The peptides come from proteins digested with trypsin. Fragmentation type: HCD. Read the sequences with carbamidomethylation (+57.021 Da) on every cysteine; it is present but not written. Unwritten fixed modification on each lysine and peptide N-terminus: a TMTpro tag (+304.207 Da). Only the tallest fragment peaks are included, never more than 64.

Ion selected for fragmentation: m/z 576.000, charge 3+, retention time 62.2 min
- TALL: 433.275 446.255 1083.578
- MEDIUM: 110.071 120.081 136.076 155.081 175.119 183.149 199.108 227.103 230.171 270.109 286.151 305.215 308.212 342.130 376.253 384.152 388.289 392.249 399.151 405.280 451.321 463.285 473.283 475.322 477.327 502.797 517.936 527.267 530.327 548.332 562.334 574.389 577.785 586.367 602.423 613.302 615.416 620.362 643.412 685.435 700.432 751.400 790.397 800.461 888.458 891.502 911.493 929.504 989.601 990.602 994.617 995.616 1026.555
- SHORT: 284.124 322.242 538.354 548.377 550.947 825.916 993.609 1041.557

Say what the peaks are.
y1 = 175.119, y4 = 473.283, y5 = 586.367, y6 = 685.435, y7 = 800.461, y8 = 929.504, y9 = 1026.555, y10 = 1083.578, b1 = 433.275, b2 = 530.327, b3 = 643.412, b4 = 700.432, b7 = 1041.557, y2-17 = 286.151, y8-18 = 911.493, a1 = 405.280, a3 = 615.416, internal GP = 155.081, internal PE-28 = 199.108, internal PE = 227.103, internal GPE = 284.124, internal PED = 342.130, internal GPED = 399.151, intact tag = 305.215

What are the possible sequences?
QPIGPEDVLGLQR (confidence 0.99)

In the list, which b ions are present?
b1, b2, b3, b4 and b7.

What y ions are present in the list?
y1, y4, y5, y6, y7, y8, y9 and y10.